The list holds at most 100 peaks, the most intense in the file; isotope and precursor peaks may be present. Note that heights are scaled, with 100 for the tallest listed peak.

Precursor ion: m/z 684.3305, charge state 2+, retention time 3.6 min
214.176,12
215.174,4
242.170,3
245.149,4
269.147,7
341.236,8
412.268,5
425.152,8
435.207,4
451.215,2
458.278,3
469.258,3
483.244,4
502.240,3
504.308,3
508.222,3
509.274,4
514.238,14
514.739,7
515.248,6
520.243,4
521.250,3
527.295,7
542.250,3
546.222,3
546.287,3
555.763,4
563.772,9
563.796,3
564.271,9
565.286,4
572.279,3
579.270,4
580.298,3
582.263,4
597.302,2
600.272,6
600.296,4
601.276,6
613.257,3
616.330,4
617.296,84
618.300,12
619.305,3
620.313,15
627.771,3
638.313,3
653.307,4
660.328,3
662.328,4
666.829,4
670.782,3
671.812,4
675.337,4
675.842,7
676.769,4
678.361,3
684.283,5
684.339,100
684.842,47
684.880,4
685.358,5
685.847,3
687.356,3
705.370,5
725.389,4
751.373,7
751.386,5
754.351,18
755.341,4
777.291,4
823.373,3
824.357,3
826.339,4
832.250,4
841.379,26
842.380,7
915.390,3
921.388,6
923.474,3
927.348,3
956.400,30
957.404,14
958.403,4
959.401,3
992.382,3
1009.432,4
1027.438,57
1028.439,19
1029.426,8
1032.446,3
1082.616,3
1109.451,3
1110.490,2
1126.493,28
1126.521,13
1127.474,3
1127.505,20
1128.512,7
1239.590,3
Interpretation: [Carbamidomethyl]-ALVADSHPESER [80%]; or anything else [20%]
Measured neutral mass: 1366.646 Da
Labelled peaks: b5-18 (509.27) | y4 (520.24) | y4 M+1 (521.25) | y5-17 (600.27) | y5 (617.30) | y5 M+1 (618.30) | y5 M+2 (619.31) | y11(2+) (620.31) | precursor-18(2+) (675.34) | b7 (751.37) | y6 (754.35) | y7-18 (823.37) | y7-17 (824.36) | y7 (841.38) | y7 M+1 (842.38) | y8 (956.40) | y8 M+1 (957.40) | y8 M+2 (958.40) | y8 M+3 (959.40) | y9-18 (1009.43) | y9 (1027.44) | y9 M+1 (1028.44) | y10 (1126.52) | y11 (1239.59)

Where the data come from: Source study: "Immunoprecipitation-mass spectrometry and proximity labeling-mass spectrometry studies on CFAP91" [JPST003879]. Taxon: Mus musculus. Experimental condition: method: nanoLC-MS/MS, timsTOF Pro. For digestion, trypsin was used.